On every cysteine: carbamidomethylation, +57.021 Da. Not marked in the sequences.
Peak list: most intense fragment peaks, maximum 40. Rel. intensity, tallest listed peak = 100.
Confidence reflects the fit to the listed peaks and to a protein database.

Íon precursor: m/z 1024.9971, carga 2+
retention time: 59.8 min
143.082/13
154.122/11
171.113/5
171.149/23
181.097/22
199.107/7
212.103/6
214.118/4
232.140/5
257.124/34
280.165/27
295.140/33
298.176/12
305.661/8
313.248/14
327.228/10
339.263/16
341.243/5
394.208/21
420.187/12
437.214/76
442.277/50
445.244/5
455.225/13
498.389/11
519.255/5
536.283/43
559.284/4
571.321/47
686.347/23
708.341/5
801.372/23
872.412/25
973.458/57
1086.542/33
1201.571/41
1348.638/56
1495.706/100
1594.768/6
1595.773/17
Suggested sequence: [Carbamyl]-VNPTVFFDITADDEPLGR, fairly confident, 90%
Formula: C91H137N23O31; Calculated monoisotopic mass: 2047.9851 Da; Explained intensity: 78%; Bond coverage: 14 of 17; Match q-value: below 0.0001; Protein: Peptidyl-prolyl cis-trans isomerase A (Ppia, P17742)
Identified fragments: 143.082 b1, 171.113 LG internal, 181.097 PT-H2O internal, 199.107 PT internal, 212.103 NP internal, 232.140 y2, 257.124 b2, 280.165 PTV-H2O internal, 298.176 PTV internal, 437.214 b4-H2O, 442.277 y4, 445.244 PTVF internal, 455.225 b4, 536.283 b5-H2O, 571.321 y5, 686.347 y6, 801.372 y7, 872.412 y8, 973.458 y9, 1086.542 y10, 1201.571 y11, 1348.638 y12, 1495.706 y13, 1594.768 y14

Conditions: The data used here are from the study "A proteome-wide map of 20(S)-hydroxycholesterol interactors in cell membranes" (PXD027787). This sample is of Mus musculus origin. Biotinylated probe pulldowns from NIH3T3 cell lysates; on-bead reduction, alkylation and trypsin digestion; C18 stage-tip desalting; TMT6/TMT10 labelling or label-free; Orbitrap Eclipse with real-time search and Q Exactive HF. Sample details: strain: NIH3T3; material: cell lysate; extract: biotinylated 20(S)-hydroxycholesterol probe pulldown. Digest: trypsin. Fragmentation | HCD.